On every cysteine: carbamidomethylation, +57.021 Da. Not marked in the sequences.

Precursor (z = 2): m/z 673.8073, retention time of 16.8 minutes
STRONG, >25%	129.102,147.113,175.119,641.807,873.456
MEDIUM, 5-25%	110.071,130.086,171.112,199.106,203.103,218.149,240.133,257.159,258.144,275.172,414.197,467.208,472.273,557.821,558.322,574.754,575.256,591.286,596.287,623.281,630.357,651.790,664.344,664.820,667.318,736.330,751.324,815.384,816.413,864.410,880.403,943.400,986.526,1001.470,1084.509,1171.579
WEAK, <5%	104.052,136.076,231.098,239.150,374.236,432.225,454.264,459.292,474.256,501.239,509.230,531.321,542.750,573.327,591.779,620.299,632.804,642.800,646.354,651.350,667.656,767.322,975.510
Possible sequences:
- TPM(+15.99)HISEMEQK (prob. 0.95)
Mods: oxidation on M3
Molecular formula: C55H91N15O20S2
Theoretical neutral mass: 1345.6006 Da
Share of listed intensity explained: 51%
Cleavages seen: 8 of 10
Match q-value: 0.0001
Matched peaks: 104.05 = Imm-M, 110.07 = Imm-H, 129.10 = y1-H2O, 130.09 = y1-NH3, 147.11 = y1, 171.11 = a2, 199.11 = b2, 257.16 = y2-H2O, 258.14 = y2-NH3, 275.17 = y2, 501.24 = y8²⁺, 574.75 = y9²⁺, 591.29 = y10-CH4SO²⁺, 596.29 = b5, 623.28 = y10²⁺, 641.81 = parent-CH4SO²⁺, 751.32 = y6, 864.41 = y7, 943.40 = b8, 1001.47 = y8, 1084.51 = y9-CH4SO
Probably co-isolated: VRDLTDDEVKR [z=2] - 175.12 = y1, 531.32 = y4, 646.35 = y5, 815.38 = b7, 975.51 = y8

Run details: Proteins were subjected to digestion with trypsin.